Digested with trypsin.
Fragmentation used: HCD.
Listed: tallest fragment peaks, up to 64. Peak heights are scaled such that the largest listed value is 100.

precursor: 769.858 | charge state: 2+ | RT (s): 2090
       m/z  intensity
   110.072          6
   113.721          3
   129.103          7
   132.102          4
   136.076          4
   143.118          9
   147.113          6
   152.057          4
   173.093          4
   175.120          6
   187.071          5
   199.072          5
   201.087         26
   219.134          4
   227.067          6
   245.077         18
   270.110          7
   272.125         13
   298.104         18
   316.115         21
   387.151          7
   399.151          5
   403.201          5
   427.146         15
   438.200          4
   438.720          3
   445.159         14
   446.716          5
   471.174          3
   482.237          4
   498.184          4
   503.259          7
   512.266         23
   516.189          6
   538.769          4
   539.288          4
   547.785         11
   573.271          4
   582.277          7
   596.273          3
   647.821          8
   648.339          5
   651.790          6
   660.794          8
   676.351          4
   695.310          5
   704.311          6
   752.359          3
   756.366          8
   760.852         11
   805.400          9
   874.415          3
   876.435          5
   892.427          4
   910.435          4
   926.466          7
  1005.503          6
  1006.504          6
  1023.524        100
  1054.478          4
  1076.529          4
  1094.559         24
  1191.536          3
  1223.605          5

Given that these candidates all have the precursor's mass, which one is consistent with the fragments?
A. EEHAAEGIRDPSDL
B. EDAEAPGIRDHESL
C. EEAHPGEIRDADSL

B, that is, EDAEAPGIRDHESL. Matched b and y ions: 2 for A, 19 for B and 4 for C.

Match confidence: 99%
Assigned peaks: 132.102: y1 +L | 219.134: y2 +S | 756.366: y6 | 926.466: y8 +GI | 1023.524: y9 +P | 512.266: y9^2 | 1094.559: y10 +A | 547.785: y10^2 | 1223.605: y11 +E | 647.821: y12^2 +A | 245.077: b2 +ED | 316.115: b3 +A | 445.159: b4 +E | 516.189: b5 +A | 1054.478: b10 | 1191.536: b11 +H | 596.273: b11^2 | 660.794: b12^2 +E | 704.311: b13^2 +S | 1005.503: y9-H2O | 1006.504: y9-NH3 | 503.259: y9-H2O^2 | 227.067: b2-H2O | 298.104: b3-H2O | 427.146: b4-H2O | 498.184: b5-H2O | 651.790: b12-H2O^2 | 695.310: b13-H2O^2 | 760.852: precursor-H2O^2 | 173.093: internal AE-CO | 187.071: internal DA | 201.087: internal AE | 272.125: internal AEA | 387.151: internal DAEA | 676.351: internal PGIRDH | 110.072: imm H